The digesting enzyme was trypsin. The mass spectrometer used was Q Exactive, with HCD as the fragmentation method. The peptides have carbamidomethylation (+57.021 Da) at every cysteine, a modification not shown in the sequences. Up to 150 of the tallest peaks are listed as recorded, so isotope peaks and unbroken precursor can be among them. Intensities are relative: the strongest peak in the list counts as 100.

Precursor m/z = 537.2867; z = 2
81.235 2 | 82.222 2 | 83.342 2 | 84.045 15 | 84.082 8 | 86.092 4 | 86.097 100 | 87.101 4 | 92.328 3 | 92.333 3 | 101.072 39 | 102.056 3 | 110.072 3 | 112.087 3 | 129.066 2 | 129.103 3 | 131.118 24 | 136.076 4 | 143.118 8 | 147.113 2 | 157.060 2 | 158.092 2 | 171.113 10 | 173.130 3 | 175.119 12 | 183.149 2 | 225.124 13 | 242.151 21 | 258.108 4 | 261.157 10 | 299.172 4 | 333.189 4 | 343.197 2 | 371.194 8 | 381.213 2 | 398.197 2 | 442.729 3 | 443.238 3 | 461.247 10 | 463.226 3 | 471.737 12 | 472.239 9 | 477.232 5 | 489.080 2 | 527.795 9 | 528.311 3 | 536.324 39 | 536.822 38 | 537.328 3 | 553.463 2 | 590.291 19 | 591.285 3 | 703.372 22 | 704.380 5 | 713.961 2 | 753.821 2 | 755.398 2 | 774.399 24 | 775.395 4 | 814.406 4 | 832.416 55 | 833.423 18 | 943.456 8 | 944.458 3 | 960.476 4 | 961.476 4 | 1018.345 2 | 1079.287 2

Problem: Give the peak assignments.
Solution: 175.12 y1+, 333.19 y3+, 461.25 y4+, 590.29 y5+, 703.37 y6+, 832.42 y7+, 960.48 y8+, 242.15 b2+, 371.19 b3+, 158.09 y1-NH3+, 443.24 y4-H2O+, 814.41 y7-H2O+, 943.46 y8-NH3+, 471.74 y8-H2O++, 225.12 b2-NH3+, 343.20 a3+, 258.11 internal QE, 84.05 Imm-E-H2O, 86.10 Imm-L/I, 101.07 Imm-Q, 102.06 Imm-E, 112.09 Imm-R-NH3, 87.10 Imm-L/I M+1, 472.24 y8-H2O++ M+1, 704.38 y6+ M+1, 833.42 y7+ M+1, 944.46 y8-NH3+ M+1, 961.48 y8+ M+1

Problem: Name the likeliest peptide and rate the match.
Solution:
  IQELEQSAR (prob. 99%)

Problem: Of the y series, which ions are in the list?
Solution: y1, y3, y4, y5, y6, y7 and y8.

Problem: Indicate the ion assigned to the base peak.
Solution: Ion Imm-L/I is the peak at m/z 86.097: the immonium ion of leucine or isoleucine.

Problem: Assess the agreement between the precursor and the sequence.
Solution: m/z calculated: 537.2829. Resulting error: +7.0 ppm.

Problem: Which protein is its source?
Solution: Vesicle transport protein SEC20 (Bnip1, Q6QD59), residues 58 to 66.